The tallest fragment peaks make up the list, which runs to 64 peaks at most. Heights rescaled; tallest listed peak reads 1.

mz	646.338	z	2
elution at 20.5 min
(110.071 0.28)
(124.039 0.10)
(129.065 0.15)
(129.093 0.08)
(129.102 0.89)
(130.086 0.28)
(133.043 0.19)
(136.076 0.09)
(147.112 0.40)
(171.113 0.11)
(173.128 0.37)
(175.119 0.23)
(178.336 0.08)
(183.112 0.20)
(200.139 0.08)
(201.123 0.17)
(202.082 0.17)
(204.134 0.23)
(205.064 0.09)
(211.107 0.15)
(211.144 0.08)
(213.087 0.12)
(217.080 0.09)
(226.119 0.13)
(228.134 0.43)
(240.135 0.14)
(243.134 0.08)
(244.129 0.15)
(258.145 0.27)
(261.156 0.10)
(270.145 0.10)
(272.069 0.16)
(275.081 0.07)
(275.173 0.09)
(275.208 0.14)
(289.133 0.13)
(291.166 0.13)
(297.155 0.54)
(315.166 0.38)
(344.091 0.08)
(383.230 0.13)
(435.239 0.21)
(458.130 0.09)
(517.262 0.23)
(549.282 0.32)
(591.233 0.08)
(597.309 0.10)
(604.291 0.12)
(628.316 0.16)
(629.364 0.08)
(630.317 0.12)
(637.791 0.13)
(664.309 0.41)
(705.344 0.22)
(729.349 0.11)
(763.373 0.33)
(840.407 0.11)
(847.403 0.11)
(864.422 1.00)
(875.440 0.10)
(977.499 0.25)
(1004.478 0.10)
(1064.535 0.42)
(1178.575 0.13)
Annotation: 147.112 = y(1) +K, 275.208 = y(2) +K, 435.239 = y(3) +C(+57.02), 549.282 = y(4) +N, 664.309 = y(5) +D, 763.373 = y(6) +V, 864.422 = y(7) +T, 977.499 = y(8) +I, 1064.535 = y(9) +S, 1178.575 = y(10) +N, 228.134 = b(2) +IN, 315.166 = b(3) +S, 129.102 = y(1)-18, 130.086 = y(1)-17, 847.403 = y(7)-17, 211.107 = b(2)-17, 297.155 = b(3)-18, 840.407 = b(8)-17, 200.139 = a(2), 173.128 = internal-SI-28, 183.112 = internal-SI-18, 201.123 = internal-SI, 202.082 = internal-NS, 275.081 = internal-NC(+57.02), 289.133 = internal-C(+57.02)K, 133.043 = imm. C(cam)
First choice: INSITVDNC(+57.02)KK (very high, 99%)
Elemental formula: C53H94N16O19S; Share of listed intensity explained: 62%; Bond coverage: 10 of 10; Species: Homo sapiens; Order taken from the database: none
Probable second peptide in the scan: QC(+57.02)EGITSPEGSK, charge 2, m/z 646.79; its peaks: 291.166 = y(3), 517.262 = y(5), 604.291 = y(6), 705.344 = y(7), 875.440 = y(9)

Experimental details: Source organism: Homo sapiens. Experimental condition: strain: HEK293T; material: cells; genotype: control vector; treatment: control (empty vector); extract: anti-Flag immunoprecipitation. Digestion protease: trypsin. These are HCD spectra acquired on Orbitrap Fusion Lumos.